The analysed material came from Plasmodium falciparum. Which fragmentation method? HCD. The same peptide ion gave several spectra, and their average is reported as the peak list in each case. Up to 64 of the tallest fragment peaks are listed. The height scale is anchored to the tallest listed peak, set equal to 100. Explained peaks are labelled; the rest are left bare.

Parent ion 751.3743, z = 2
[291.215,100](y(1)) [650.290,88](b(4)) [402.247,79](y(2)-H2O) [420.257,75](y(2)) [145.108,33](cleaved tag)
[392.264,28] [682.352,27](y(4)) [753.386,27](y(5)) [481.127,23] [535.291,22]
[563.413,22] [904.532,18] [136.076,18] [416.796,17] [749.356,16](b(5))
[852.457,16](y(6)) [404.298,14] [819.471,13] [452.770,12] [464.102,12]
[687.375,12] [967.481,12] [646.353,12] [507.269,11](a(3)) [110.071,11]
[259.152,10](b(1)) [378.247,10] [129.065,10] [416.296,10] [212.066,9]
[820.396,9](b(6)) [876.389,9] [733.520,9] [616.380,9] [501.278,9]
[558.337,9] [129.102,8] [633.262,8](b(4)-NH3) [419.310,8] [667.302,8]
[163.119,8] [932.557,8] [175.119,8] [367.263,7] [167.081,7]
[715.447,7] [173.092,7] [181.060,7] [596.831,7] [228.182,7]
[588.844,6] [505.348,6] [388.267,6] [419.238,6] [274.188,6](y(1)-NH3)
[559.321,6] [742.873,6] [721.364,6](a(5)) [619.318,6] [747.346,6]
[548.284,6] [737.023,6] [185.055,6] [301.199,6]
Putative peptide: [iTRAQ4plex]-NFEDVAFDEK[iTRAQ4plex], 99%
Modifications: an iTRAQ 4-plex tag on the N-terminus and an iTRAQ 4-plex tag on K10; Elemental formula: C62[13C]6H100N14[15N]2O22; Stretches of unproven order: F2-D4, F7-D8